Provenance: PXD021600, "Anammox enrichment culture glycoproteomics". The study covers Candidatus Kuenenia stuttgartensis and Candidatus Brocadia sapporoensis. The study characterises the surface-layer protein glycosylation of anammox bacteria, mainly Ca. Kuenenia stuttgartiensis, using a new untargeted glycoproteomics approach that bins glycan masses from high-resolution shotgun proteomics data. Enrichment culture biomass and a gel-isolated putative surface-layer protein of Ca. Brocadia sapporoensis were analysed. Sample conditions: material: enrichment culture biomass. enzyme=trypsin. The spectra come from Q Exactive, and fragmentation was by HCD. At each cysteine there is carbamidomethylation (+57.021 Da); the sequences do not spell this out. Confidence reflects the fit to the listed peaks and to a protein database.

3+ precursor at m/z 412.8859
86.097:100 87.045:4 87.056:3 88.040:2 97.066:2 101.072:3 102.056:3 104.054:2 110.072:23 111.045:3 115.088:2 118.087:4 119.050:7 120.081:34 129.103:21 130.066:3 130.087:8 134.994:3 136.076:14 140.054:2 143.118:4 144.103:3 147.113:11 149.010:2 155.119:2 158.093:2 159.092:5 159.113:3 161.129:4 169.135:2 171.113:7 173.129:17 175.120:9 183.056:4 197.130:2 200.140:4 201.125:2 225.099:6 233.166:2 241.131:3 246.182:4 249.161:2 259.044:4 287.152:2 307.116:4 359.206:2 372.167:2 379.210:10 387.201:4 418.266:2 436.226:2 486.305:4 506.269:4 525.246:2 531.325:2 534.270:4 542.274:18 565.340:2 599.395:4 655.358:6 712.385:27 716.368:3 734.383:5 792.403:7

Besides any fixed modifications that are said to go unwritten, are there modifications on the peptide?
Nope.

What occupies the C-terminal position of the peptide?
Valine [V].

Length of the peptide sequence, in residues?
Number of residues: 10.

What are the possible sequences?
TREFLSHFTV [99%]

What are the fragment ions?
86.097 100 imm(L/I)
87.045 4 unassigned
87.056 3 unassigned
88.040 2 unassigned
97.066 2 unassigned
101.072 3 unassigned
102.056 3 imm(E)
104.054 2 unassigned
110.072 23 imm(H)
111.045 3 unassigned
115.088 2 unassigned
118.087 4 y(1)
119.050 7 unassigned
120.081 34 imm(F)
129.103 21 unassigned
130.066 3 unassigned
130.087 8 unassigned
134.994 3 unassigned
136.076 14 unassigned
140.054 2 unassigned
143.118 4 unassigned
144.103 3 unassigned
147.113 11 unassigned
149.010 2 unassigned
155.119 2 unassigned
158.093 2 unassigned
159.092 5 unassigned
159.113 3 unassigned
161.129 4 unassigned
169.135 2 unassigned
171.113 7 unassigned
173.129 17 unassigned
175.120 9 unassigned
183.056 4 unassigned
197.130 2 unassigned
200.140 4 unassigned
201.125 2 y(2)-H2O
225.099 6 unassigned
233.166 2 unassigned
241.131 3 b(2)-NH3
246.182 4 unassigned
249.161 2 unassigned
259.044 4 unassigned
287.152 2 unassigned
307.116 4 unassigned
359.206 2 a(3)
372.167 2 internal-SHF
379.210 10 unassigned
387.201 4 b(3)
418.266 2 unassigned
436.226 2 b(7)++
486.305 4 unassigned
506.269 4 unassigned
525.246 2 unassigned
531.325 2 unassigned
534.270 4 b(4)
542.274 18 unassigned
565.340 2 unassigned
599.395 4 unassigned
655.358 6 unassigned
712.385 27 unassigned
716.368 3 unassigned
734.383 5 b(6)
792.403 7 unassigned

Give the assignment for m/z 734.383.
m/z 734.383 corresponds to b(6), i.e. the first 6 residues (TREFLS), charge 1+.

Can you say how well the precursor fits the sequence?
That is an error of +4.8 ppm, since the calculated m/z is 412.8839.